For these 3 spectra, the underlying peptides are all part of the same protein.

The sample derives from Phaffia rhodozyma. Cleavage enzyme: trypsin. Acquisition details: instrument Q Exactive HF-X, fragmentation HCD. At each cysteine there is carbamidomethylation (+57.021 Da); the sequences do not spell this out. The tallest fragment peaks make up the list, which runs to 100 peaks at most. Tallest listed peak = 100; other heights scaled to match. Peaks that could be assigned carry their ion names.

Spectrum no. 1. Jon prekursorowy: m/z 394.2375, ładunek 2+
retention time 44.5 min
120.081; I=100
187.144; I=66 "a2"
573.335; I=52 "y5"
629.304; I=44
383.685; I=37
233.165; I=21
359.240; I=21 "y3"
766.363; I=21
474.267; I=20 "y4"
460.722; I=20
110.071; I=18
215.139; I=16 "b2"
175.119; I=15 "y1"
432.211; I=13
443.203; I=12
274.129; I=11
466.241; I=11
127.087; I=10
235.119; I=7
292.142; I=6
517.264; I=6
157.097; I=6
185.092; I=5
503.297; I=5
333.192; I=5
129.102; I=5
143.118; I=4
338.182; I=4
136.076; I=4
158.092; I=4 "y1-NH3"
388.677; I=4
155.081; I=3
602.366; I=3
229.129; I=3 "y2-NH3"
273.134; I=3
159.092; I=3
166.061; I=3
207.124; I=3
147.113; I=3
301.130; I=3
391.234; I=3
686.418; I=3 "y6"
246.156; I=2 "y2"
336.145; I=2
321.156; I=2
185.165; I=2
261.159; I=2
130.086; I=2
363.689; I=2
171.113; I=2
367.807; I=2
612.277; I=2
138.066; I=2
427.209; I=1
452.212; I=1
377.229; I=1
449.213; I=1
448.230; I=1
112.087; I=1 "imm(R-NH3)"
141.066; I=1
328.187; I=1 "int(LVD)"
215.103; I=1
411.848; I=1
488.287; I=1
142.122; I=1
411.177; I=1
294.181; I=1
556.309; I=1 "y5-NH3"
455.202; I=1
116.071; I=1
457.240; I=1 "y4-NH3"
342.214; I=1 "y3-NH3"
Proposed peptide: TLVDIAR - confident, 99%

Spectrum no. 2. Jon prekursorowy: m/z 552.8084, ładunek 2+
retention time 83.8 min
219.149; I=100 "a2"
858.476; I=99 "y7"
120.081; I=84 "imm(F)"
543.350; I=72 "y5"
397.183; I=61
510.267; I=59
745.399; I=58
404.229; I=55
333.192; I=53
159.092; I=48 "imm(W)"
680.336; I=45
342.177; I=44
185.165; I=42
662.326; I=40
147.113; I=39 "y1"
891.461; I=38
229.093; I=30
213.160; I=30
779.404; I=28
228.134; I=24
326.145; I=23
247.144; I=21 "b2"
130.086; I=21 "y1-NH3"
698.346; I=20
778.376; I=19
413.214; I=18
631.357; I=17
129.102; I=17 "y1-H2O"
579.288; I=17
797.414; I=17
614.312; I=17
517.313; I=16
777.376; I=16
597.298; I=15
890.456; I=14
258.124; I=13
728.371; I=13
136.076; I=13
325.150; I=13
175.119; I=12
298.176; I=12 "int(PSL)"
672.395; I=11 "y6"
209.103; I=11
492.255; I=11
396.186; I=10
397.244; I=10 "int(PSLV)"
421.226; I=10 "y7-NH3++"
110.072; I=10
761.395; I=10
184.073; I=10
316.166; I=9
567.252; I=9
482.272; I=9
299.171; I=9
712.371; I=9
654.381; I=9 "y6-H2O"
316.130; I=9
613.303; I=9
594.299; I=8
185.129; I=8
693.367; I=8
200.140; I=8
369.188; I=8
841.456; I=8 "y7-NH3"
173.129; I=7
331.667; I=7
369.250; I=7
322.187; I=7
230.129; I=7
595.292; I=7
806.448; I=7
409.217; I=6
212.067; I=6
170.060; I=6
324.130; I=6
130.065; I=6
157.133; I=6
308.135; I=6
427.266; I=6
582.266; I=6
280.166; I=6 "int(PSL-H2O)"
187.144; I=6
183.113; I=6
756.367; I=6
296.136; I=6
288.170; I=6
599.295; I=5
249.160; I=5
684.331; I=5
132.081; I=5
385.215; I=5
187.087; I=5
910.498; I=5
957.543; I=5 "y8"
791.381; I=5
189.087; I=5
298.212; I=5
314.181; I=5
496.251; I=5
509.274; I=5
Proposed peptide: FVWEPSLVK - confident, 99%
Probably co-isolated: ALILVGGFGTR, 2+, precursor 552.33. Ions: 175.119 (y1) | 185.129 (b2) | 298.212 (b3) | 594.299 (y6) | 693.367 (y7) | 806.448 (y8)

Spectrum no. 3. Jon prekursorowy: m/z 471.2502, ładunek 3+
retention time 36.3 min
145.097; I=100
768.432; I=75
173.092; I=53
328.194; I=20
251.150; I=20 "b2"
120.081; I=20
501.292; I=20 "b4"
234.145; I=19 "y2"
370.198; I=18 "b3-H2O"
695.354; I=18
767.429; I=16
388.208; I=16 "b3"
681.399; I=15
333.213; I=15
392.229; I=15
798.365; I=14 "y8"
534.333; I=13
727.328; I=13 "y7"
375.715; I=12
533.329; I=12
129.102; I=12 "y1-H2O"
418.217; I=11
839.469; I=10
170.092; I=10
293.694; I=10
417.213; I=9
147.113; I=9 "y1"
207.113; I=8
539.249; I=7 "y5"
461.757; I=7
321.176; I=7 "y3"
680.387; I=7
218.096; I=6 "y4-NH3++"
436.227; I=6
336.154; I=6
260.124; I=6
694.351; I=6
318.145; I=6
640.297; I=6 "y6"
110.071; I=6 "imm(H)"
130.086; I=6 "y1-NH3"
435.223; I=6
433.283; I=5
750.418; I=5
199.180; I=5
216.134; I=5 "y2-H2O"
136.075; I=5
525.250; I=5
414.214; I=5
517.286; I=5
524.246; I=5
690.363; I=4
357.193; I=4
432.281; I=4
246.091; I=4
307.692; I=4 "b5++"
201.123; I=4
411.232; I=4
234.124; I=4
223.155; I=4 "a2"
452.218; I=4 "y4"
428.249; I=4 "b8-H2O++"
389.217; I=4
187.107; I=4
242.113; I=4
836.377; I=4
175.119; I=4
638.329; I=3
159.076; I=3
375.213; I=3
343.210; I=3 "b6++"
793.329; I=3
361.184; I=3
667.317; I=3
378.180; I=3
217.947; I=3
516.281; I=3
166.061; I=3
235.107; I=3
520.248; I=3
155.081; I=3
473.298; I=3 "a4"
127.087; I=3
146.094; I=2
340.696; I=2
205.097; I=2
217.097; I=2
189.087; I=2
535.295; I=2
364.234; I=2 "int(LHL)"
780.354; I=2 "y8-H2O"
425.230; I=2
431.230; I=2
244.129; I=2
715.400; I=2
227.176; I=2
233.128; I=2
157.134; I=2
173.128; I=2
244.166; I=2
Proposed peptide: HLHLLASTSMSSK - confident, 99%
Probably co-isolated: TASFTVVSK, 2+, precursor 470.26. Ions: 173.092 (b2) | 260.124 (b3) | 333.213 (y3) | 432.281 (y4) | 533.329 (y5) | 767.429 (y7)

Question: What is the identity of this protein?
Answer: T-complex protein 1 subunit eta (A0A0F7STN2).

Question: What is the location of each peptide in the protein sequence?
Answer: TLVDIAR (86-92), HLHLLASTSMSSK (162-174), FVWEPSLVK (500-508).

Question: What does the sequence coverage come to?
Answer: 29 of 561 residues (5%).